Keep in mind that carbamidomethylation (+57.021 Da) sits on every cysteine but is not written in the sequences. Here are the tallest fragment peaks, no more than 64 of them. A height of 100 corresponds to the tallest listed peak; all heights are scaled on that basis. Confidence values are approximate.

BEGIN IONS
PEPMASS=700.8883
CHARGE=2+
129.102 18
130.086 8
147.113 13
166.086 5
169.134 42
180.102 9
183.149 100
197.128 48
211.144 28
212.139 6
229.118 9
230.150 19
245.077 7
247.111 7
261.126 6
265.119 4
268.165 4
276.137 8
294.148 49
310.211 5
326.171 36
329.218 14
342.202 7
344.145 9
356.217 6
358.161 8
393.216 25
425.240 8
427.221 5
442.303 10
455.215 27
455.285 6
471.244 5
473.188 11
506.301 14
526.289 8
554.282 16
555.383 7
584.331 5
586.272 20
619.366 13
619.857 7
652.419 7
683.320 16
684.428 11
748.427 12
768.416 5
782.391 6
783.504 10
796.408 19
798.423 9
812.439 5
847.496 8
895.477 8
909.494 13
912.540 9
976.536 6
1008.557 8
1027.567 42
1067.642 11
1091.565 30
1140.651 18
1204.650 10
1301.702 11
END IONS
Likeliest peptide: VPIDEVELLVM[Oxidation]K [confident, 99%]
PTMs: oxidation on M11
Formula: C63H109N13O20S
Calculated monoisotopic mass: 1399.7633 Da
Intensity explained: 66%
Backbone bonds with an ion: 11 of 11
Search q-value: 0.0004
Neutral mass: 1399.762 Da
Order not shown by the fragments: none
Fragment annotation: 147.113 y1; 294.148 y2; 393.216 y3; 506.301 y4; 748.427 y6; 847.496 y7; 976.536 y8; 1091.565 y9; 1204.650 y10; 1301.702 y11; 197.128 b2; 310.211 b3; 425.240 b4; 554.282 b5; 782.391 b7; 895.477 b8; 1008.557 b9; 129.102 y1-H2O; 130.086 y1-NH3; 230.150 y2-CH4SO; 276.137 y2-H2O; 329.218 y3-CH4SO; 442.303 y4-CH4SO; 555.383 y5-CH4SO; 684.428 y6-CH4SO; 912.540 y8-CH4SO; 1027.567 y9-CH4SO; 1140.651 y10-CH4SO; 169.134 a2; 526.289 a5; 326.171 int. PID; 342.202 int. VEL; 344.145 int. DEV; 356.217 int. ELL; 358.161 int. IDE; 455.215 int. PIDE; 455.285 int. VELL; 471.244 int. EVEL; 473.188 int. DEVE; 683.320 int. PIDEVE

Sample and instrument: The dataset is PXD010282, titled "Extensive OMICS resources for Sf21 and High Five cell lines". Species listed for the study: Spodoptera frugiperda and Trichoplusia ni. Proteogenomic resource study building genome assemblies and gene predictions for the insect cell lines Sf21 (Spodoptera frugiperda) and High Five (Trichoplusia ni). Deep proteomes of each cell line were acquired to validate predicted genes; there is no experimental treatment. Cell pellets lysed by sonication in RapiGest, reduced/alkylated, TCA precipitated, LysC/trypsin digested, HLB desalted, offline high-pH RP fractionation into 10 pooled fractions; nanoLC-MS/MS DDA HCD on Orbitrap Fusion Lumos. Sample details: strain: Sf21; material: cells; extract: tryptic peptides, high pH reversed-phase prefractionated; method: MaxQuant Andromeda peak list, HCD FTMS. The digest was prepared with trypsin. Multiply charged fragments may be listed at their singly charged m/z, since the data were charge-deconvoluted.